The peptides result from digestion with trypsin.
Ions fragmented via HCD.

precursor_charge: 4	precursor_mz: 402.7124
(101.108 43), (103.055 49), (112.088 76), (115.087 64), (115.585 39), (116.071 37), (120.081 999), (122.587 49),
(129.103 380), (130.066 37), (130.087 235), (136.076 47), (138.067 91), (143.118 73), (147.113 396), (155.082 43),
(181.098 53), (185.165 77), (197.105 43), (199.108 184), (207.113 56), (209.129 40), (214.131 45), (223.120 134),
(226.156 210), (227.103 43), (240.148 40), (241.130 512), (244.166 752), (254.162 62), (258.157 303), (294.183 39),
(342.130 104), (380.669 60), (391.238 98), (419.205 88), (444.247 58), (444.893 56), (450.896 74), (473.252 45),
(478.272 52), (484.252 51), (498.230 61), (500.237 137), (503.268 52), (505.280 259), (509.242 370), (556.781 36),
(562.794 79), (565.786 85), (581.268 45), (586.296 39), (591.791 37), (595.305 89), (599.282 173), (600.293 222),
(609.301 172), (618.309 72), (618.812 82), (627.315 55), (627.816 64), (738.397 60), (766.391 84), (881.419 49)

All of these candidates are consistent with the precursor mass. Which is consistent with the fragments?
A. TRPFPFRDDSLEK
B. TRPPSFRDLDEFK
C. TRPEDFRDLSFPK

Candidate C, TRPEDFRDLSFPK.

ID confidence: 99%
Labelled peaks: 120.081 = immonium F; 244.166 = y2; 241.130 = b2-NH3; 147.113 = y1; 129.103 = y1-H2O; 509.242 = b8^2+; 258.157 = b2; 505.280 = y8^2+; 130.087 = y1-NH3; 600.293 = b10-H2O^2+; 226.156 = y2-H2O; 199.108 = int PE-CO; 599.282 = b5; 609.301 = b10^2+; 500.237 = b8-H2O^2+; 342.130 = int PED; 391.238 = y3; 419.205 = int DFR; 565.786 = b9^2+; 618.812 = y10-H2O^2+ 13C; 562.794 = y9^2+; 112.088 = immonium R-NH3; 450.896 = y11^3+; 618.309 = y10-H2O^2+; 627.816 = y10^2+ 13C; 254.162 = int RP; 498.230 = int RPED; 627.315 = y10^2+; 478.272 = y4; 484.252 = b4; 122.587 = y2^2+; 581.268 = b5-H2O; 227.103 = int PE; 101.108 = immonium K; 240.148 = b2-H2O; 556.781 = b9-H2O^2+